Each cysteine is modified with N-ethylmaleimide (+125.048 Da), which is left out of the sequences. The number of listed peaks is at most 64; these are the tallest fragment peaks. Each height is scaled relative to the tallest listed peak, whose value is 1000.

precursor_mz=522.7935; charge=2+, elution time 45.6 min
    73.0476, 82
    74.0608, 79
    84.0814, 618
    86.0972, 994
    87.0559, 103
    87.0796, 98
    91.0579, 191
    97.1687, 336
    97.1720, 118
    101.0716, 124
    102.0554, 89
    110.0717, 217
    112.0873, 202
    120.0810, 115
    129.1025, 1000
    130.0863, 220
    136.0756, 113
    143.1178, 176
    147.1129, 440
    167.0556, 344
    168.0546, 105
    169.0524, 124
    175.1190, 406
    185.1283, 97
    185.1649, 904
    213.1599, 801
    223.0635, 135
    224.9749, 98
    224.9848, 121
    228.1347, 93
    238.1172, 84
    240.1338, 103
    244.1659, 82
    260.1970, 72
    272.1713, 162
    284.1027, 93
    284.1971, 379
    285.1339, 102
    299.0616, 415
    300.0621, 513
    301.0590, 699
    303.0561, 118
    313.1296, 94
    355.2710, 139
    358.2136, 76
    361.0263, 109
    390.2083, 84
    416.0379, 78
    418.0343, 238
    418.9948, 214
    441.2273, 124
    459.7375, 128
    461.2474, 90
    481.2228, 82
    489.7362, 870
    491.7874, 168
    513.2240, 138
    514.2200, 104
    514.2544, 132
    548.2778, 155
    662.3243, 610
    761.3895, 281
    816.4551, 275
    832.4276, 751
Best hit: VLAVNSASQR, 99%
PTMs: none
Elemental formula: C43H77N15O15
Monoisotopic mass: 1043.5724 Da
Error: +0.1 ppm
Bonds covered: 7 of 9
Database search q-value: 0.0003
Ions assigned:
    73.0476, 82 ?
    74.0608, 79 ?
    84.0814, 618 ?
    86.0972, 994 immonium L/I
    87.0559, 103 immonium N
    87.0796, 98 ?
    91.0579, 191 ?
    97.1687, 336 ?
    97.1720, 118 ?
    101.0716, 124 immonium Q
    102.0554, 89 ?
    110.0717, 217 ?
    112.0873, 202 immonium R-NH3
    120.0810, 115 ?
    129.1025, 1000 ?
    130.0863, 220 ?
    136.0756, 113 ?
    143.1178, 176 ?
    147.1129, 440 ?
    167.0556, 344 ?
    168.0546, 105 ?
    169.0524, 124 ?
    175.1190, 406 y1
    185.1283, 97 ?
    185.1649, 904 a2
    213.1599, 801 b2
    223.0635, 135 ?
    224.9749, 98 ?
    224.9848, 121 ?
    228.1347, 93 ?
    238.1172, 84 ?
    240.1338, 103 ?
    244.1659, 82 ?
    260.1970, 72 ?
    272.1713, 162 ?
    284.1027, 93 ?
    284.1971, 379 b3
    285.1339, 102 ?
    299.0616, 415 ?
    300.0621, 513 ?
    301.0590, 699 ?
    303.0561, 118 ?
    313.1296, 94 ?
    355.2710, 139 ?
    358.2136, 76 ?
    361.0263, 109 ?
    390.2083, 84 y3
    416.0379, 78 ?
    418.0343, 238 ?
    418.9948, 214 ?
    441.2273, 124 ?
    459.7375, 128 ?
    461.2474, 90 y4
    481.2228, 82 ?
    489.7362, 870 ?
    491.7874, 168 ?
    513.2240, 138 ?
    514.2200, 104 ?
    514.2544, 132 ?
    548.2778, 155 y5
    662.3243, 610 y6
    761.3895, 281 y7
    816.4551, 275 ?
    832.4276, 751 y8

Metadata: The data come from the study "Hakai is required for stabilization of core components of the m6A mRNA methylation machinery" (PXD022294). The sample derives from Drosophila melanogaster. Sample conditions: strain: S2R+; material: cells; genotype: control knockdown (lacZ dsRNA). Enzymatic digestion was performed using trypsin. Acquired on Q Exactive Plus with HCD.